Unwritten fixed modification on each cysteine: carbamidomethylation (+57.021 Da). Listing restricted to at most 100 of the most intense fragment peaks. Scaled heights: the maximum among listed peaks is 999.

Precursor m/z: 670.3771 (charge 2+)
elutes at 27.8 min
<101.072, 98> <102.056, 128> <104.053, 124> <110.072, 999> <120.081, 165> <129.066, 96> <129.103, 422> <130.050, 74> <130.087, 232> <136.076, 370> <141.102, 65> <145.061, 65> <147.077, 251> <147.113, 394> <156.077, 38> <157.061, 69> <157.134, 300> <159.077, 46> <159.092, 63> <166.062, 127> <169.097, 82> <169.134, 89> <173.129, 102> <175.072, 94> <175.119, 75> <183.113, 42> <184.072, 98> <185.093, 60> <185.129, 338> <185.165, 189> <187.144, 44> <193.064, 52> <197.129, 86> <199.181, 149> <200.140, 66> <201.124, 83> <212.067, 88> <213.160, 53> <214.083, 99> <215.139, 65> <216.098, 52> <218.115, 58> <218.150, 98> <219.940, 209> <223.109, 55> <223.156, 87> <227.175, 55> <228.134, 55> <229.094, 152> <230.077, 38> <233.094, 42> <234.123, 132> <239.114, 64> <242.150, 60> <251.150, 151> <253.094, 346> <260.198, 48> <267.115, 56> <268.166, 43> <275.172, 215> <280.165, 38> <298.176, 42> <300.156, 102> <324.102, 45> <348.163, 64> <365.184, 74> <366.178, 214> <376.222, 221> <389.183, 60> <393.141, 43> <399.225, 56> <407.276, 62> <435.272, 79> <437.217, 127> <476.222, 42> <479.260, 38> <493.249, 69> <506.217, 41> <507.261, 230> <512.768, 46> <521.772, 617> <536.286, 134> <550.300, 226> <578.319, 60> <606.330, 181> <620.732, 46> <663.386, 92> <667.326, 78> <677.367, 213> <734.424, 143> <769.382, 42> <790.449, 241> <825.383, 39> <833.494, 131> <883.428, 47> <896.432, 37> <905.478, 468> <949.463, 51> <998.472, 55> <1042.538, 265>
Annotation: {"y1 +K": 147.113, "y2 +A": 218.150, "y3 +G": 275.172, "y4 +T": 376.222, "y5 +M": 507.261, "y6 +V": 606.330, "y7 +A": 677.367, "y8 +I": 790.449, "y9 +D": 905.478, "y10 +H": 1042.538, "y10++": 521.772, "y11++ +I": 578.319, "b2 +AL": 185.129, "b4 +IH": 435.272, "b5 +D": 550.300, "b6 +I": 663.386, "b7 +A": 734.424, "b8 +V": 833.494, "y1-H2O": 129.103, "y1-NH3": 130.087, "y2-H2O": 200.140, "y2-NH3": 201.124, "y10-H2O++": 512.768, "a2": 157.134, "a4": 407.276, "GA-CO internal": 101.072, "GA internal": 129.066, "TG internal": 159.077, "LI-CO internal": 199.181, "IH-CO internal": 223.156, "LI internal": 227.175, "MT internal": 233.094, "IH internal": 251.150, "HD internal": 253.094, "DIA internal": 300.156, "IHD internal": 366.178, "VMTG internal": 389.183, "DIAV internal": 399.225, "HDIA internal": 437.217, "LIHD internal": 479.260, "imm(M)": 104.053, "imm(H)": 110.072}
Matches:
1. ALIHDIAVMTGAK (0.99)
Modifications: none; Cleavages seen: 11 of 12; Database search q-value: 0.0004; Protein: Heat shock protein 60 (PF3D7_1015600, Q8IJN9); Residues: 316-328; Residues the ladder does not order: A1-L2

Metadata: The sample was taken from Plasmodium falciparum 3D7. Protease used: trypsin. The instrument in this experiment was Q Exactive HF; ions were fragmented by HCD.